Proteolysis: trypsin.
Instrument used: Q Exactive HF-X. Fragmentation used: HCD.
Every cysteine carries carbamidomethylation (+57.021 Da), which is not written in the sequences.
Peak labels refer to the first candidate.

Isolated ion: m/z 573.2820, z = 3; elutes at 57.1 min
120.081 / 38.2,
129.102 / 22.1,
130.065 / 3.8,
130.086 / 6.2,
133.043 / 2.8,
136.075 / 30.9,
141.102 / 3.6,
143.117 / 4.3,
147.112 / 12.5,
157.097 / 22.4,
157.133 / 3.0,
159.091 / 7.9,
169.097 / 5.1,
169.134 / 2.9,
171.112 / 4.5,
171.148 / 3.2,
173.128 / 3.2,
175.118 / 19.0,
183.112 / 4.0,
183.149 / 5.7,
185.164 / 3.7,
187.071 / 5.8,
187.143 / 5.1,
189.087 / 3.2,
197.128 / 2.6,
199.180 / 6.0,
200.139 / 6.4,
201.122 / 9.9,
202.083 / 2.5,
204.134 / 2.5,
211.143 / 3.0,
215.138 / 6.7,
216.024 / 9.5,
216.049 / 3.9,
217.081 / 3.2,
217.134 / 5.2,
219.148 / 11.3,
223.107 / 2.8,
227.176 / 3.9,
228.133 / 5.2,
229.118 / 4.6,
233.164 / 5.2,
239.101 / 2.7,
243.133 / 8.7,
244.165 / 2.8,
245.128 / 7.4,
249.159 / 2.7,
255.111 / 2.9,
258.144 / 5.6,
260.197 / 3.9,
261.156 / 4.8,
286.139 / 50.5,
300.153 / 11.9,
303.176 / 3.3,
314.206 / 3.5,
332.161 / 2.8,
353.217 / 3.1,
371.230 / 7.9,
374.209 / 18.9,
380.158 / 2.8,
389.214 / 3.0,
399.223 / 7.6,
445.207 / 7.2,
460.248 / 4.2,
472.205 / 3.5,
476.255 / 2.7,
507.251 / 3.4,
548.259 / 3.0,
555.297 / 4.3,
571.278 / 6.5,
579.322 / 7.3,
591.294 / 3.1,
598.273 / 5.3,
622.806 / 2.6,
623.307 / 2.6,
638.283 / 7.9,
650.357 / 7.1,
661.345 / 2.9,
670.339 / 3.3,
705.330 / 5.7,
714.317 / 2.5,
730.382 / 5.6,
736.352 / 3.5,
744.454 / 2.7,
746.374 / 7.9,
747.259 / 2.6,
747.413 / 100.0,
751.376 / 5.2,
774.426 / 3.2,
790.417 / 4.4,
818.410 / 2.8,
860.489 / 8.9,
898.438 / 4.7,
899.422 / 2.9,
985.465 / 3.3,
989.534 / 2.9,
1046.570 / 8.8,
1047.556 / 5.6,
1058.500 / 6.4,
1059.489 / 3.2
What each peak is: y1 (175.118) | y3 (472.205) | y4 (571.278) | y4^2+ (286.139) | y5 (670.339) | y8 (1058.500) | y9^2+ (598.273) | y11^2+ (736.352) | a2 (219.148) | imm. F (120.081) | imm. C(cam) (133.043) | imm. Y (136.075)
Peptide: FVYLHCDLVVCHR - 99%
Calculated monoisotopic mass: 1716.8229 Da; Share of listed intensity explained: 24%; Cleavages seen: 7 of 12; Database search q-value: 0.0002; Observed mass: 1716.824 Da; Order taken from the database: F1-V2, Y3-L4, C6-L8, C11-H12